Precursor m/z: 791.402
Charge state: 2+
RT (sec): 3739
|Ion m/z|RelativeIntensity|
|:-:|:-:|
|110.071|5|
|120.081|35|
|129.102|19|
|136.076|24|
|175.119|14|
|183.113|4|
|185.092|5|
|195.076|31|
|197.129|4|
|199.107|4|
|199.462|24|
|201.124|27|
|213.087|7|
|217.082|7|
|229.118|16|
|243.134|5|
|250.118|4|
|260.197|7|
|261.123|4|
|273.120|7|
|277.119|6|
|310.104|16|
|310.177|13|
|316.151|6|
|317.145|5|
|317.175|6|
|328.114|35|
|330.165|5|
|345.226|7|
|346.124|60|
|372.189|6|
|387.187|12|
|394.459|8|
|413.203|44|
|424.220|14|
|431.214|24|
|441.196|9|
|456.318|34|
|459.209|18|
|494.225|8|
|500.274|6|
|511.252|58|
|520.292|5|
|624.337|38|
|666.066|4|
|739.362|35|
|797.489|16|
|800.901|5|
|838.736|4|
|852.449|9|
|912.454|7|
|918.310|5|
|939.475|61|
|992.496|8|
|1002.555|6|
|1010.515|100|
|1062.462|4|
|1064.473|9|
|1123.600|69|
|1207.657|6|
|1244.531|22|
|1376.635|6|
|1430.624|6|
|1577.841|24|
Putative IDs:
1) ETDIIASIDISNYK (confidence 99%)
Molecular formula: C69H112N16O26 | Calculated monoisotopic mass: 1580.7934 Da | Protein match: YbbR-like domain-containing protein (FUT82_13525, A0A0B7GU25) | Location: 80-93 | Order taken from the database: E1-D3, Y13-K14
Ion assignments:
  310.177 y2+
  424.220 y3+
  511.252 y4+
  624.337 y5+
  739.362 y6+
  852.449 y7+
  939.475 y8+
  1010.515 y9+
  1123.600 y10+
  346.124 b3+
  459.209 b4+
  129.102 y1-H2O+
  494.225 y4-NH3+
  213.087 b2-H2O+
  328.114 b3-H2O+
  441.196 b4-H2O+
  431.214 a4+
  183.113 internal SI-H2O
  201.124 internal SI
  217.082 internal TD
  229.118 internal DI
  316.151 internal SID
  330.165 internal TDI
  387.187 internal ASID
  136.076 Imm-Y

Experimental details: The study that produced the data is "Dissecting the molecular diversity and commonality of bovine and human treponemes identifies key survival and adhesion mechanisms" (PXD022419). Sample details: organism: Treponema phagedenis; material: cell pellet. Cleavage enzyme: trypsin. Spectrometer: Q Exactive.